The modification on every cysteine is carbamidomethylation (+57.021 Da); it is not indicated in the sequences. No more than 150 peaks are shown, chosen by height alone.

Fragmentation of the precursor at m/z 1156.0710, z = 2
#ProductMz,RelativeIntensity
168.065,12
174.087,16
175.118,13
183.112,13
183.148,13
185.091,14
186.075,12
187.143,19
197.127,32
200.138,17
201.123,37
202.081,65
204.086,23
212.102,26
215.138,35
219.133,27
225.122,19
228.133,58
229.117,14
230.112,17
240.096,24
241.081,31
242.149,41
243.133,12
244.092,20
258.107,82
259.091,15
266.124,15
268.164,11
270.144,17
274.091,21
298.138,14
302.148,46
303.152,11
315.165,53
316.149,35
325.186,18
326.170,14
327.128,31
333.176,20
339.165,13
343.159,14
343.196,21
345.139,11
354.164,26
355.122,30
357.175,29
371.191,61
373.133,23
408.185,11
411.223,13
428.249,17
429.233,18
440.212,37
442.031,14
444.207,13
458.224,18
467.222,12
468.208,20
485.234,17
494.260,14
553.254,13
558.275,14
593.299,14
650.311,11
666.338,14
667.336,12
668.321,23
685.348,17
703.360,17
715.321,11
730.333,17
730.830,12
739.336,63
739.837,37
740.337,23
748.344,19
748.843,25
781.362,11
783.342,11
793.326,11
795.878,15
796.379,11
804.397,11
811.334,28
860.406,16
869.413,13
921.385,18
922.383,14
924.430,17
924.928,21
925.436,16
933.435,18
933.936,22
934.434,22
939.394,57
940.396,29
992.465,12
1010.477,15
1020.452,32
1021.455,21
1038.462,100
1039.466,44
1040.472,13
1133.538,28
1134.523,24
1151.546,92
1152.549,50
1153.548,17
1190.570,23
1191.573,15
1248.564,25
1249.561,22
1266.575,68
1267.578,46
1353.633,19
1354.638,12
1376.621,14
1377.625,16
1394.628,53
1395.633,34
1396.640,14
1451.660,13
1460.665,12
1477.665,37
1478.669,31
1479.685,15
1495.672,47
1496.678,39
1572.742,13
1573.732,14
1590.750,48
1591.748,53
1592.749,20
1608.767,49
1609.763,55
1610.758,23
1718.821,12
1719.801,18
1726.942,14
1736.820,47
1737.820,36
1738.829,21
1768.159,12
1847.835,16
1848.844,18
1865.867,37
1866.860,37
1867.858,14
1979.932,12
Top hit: EENLGMHQVLDQTLQELNSL
ID confidence: 0.99
Mods: none
Calculated mass: 2310.1162 Da
Precursor mass error: +4.9 ppm
Matched intensity: 80%
Bond coverage: 14 of 19
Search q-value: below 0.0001
Protein match: Tropomyosin 4a (TPM4, A0A671VL41)
Species: Sparus aurata
Observed mass: 2310.127 Da
Order not shown by the fragments: L4-H7, S19-L20
Peak identities: 219.133 [y2 +SL]; 333.176 [y3 +N]; 703.360 [y6 +QEL]; 259.091 [b2 +EE]; 373.133 [b3 +N]; 811.334 [b7]; 939.394 [b8 +Q]; 1038.462 [b9 +V]; 1151.546 [b10 +L]; 1266.575 [b11 +D]; 1394.628 [b12 +Q]; 1495.672 [b13 +T]; 748.344 [b13++]; 1608.767 [b14 +L]; 1736.820 [b15 +Q]; 1865.867 [b16 +E]; 933.435 [b16++]; 201.123 [y2-H2O]; 315.165 [y3-H2O]; 316.149 [y3-NH3]; 428.249 [y4-H2O]; 429.233 [y4-NH3]; 558.275 [y5-NH3]; 685.348 [y6-H2O]; 241.081 [b2-H2O]; 355.122 [b3-H2O]; 468.208 [b4-H2O]; 793.326 [b7-H2O]; 921.385 [b8-H2O]; 1020.452 [b9-H2O]; 1133.538 [b10-H2O]; 1134.523 [b10-NH3]; 1248.564 [b11-H2O]; 1376.621 [b12-H2O]; 1477.665 [b13-H2O]; 739.336 [b13-H2O++]; 1590.750 [b14-H2O]; 1591.748 [b14-NH3]; 795.878 [b14-H2O++]; 1718.821 [b15-H2O]; 1719.801 [b15-NH3]; 860.406 [b15-NH3++]; 1847.835 [b16-H2O]; 924.430 [b16-H2O++]; 345.139 [a3]; 783.342 [a7]; 174.087 [int. NS-CO]; 187.143 [int. TL-CO]; 197.127 [int. TL-H2O]; 200.138 [int. NL-CO]; 202.081 [int. NS]; 212.102 [int. QT-H2O]; 215.138 [int. TL]; 225.122 [int. EL-H2O]; 228.133 [int. NL]; 229.117 [int. LD]; 230.112 [int. QT]; 240.096 [int. QE-H2O]; 242.149 [int. LQ]; 243.133 [int. EL]; 244.092 [int. EN]; 258.107 [int. QE]; 266.124 [int. HQ]; 325.186 [int. QTL-H2O]; 339.165 [int. ENL-H2O]; 343.196 [int. QTL]; 357.175 [int. ENL]; 371.191 [int. LQE]; 444.207 [int. ELNS]; 458.224 [int. LDQT]; 485.234 [int. QELN]; 739.837 [b13-H2O++ 13C]; 740.337 [b13-H2O++ 13C2]; 748.843 [b13++ 13C]; 796.379 [b14-H2O++ 13C]; 922.383 [b8-H2O 13C]; 924.928 [b16-H2O++ 13C]; 925.436 [b16-H2O++ 13C2]; 933.936 [b16++ 13C]; 934.434 [b16++ 13C2]; 940.396 [b8 13C]; 1021.455 [b9-H2O 13C]; 1039.466 [b9 13C]; 1040.472 [b9 13C2]; 1152.549 [b10 13C]; 1153.548 [b10 13C2]; 1249.561 [b11-H2O 13C]; 1267.578 [b11 13C]; 1377.625 [b12-H2O 13C]; 1395.633 [b12 13C]; 1396.640 [b12 13C2]; 1478.669 [b13-H2O 13C]; 1479.685 [b13-H2O 13C2]; 1496.678 [b13 13C]; 1592.749 [b14-NH3 13C]; 1609.763 [b14 13C]; 1610.758 [b14 13C2]; 1737.820 [b15 13C]; 1738.829 [b15 13C2]; 1848.844 [b16-H2O 13C]; 1866.860 [b16 13C]; 1867.858 [b16 13C2]

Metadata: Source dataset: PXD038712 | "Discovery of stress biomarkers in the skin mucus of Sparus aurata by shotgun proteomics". Sample from Sparus aurata. The sample: material: skin mucus; treatment: hypoxia. Enzyme: trypsin. What were the spectra measured on? Q Exactive.